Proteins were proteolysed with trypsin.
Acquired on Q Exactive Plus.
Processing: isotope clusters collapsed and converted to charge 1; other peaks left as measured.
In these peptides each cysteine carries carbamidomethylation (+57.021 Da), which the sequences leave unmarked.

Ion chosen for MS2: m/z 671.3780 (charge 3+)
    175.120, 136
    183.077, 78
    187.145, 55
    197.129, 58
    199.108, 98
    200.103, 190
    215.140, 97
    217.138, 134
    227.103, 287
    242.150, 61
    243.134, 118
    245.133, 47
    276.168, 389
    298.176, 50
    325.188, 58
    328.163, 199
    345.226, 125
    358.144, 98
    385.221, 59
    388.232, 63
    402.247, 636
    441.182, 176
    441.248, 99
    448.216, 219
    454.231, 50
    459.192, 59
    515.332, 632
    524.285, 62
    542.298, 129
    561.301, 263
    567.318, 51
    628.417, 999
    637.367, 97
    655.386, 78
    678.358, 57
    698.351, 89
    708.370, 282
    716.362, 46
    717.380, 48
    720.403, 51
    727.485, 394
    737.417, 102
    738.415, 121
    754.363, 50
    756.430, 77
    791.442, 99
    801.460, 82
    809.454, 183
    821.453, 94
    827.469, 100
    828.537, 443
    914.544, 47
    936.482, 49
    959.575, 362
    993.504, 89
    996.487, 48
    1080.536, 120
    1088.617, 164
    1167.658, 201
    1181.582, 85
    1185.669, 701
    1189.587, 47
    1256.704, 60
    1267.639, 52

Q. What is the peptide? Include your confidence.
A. AQQLTLTAPEMTVLIGGLR, 99%

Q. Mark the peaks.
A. y1 at 175.120, b2-NH3 at 183.077, int. LT-CO at 187.145, int. LT-H2O at 197.129, int. PE-CO at 199.108, b2 at 200.103, int. LT at 215.140, int. PE at 227.103, int. QL at 242.150, b3 at 328.163, y3 at 345.226, int. PEM at 358.144, y4-NH3 at 385.221, y4 at 402.247, b4 at 441.248, int. PEMT at 459.192, y5 at 515.332, b5-H2O at 524.285, b5 at 542.298, y6 at 628.417, b6-H2O at 637.367, b6 at 655.386, y7 at 727.485, b7-H2O at 738.415, b7 at 756.430, b8-H2O at 809.454, b8 at 827.469, y8 at 828.537, y9 at 959.575, y10 at 1088.617, y11-H2O at 1167.658, y11 at 1185.669, y12 at 1256.704, b12-H2O at 1267.639

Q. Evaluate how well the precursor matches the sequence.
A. The m/z should be 671.3785 in theory, so the error is -0.7 ppm.

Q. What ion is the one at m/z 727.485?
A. m/z 727.485: y7, the last 7 residues (VLIGGLR), charge 1+.

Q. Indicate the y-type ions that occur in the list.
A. y1, y3, y4, y5, y6, y7, y8, y9, y10, y11 and y12.